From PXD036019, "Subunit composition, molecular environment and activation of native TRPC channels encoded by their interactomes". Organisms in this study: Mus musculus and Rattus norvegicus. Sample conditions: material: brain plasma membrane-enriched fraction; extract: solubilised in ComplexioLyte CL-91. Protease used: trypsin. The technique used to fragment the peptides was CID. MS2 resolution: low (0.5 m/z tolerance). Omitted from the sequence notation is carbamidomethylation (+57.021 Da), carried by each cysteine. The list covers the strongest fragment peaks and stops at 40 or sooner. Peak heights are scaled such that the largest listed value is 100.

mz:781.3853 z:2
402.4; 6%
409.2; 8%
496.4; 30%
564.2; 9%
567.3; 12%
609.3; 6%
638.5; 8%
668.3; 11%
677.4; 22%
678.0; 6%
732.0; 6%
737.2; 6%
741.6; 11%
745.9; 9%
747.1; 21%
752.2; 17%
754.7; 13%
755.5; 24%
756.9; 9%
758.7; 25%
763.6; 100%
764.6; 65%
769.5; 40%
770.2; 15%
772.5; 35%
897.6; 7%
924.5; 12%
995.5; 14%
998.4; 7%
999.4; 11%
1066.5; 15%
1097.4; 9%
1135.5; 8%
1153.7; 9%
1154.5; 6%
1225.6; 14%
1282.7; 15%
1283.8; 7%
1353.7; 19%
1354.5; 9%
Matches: {"AHAGQVTCVAASPHR": "99%"}
Chemical formula: C64H104N24O20S | Explained intensity: 39% | Bonds covered: 10 of 14 | From protein: Methylosome protein WDR77 (Wdr77, Q4QR85) | Position in protein: 165-179 | Species: Rattus norvegicus | Observed mass: 1560.756 Da | Residues the ladder does not order: Q5-V6, C8-V9, P13-R15
Peaks accounted for:
402.4; 6% "?"
409.2; 8% "y3"
496.4; 30% "y4"
564.2; 9% "?"
567.3; 12% "y5"
609.3; 6% "?"
638.5; 8% "y6"
668.3; 11% "?"
677.4; 22% "y13^2"
678.0; 6% "?"
732.0; 6% "?"
737.2; 6% "?"
741.6; 11% "?"
745.9; 9% "y14^2"
747.1; 21% "?"
752.2; 17% "?"
754.7; 13% "?"
755.5; 24% "?"
756.9; 9% "?"
758.7; 25% "?"
763.6; 100% "?"
764.6; 65% "?"
769.5; 40% "?"
770.2; 15% "?"
772.5; 35% "parent-18^2"
897.6; 7% "y8"
924.5; 12% "b9"
995.5; 14% "b10"
998.4; 7% "y9"
999.4; 11% "?"
1066.5; 15% "b11"
1097.4; 9% "?"
1135.5; 8% "b12-18"
1153.7; 9% "b12"
1154.5; 6% "b12 13C"
1225.6; 14% "y11"
1282.7; 15% "y12"
1283.8; 7% "y12 13C"
1353.7; 19% "y13"
1354.5; 9% "y13 13C"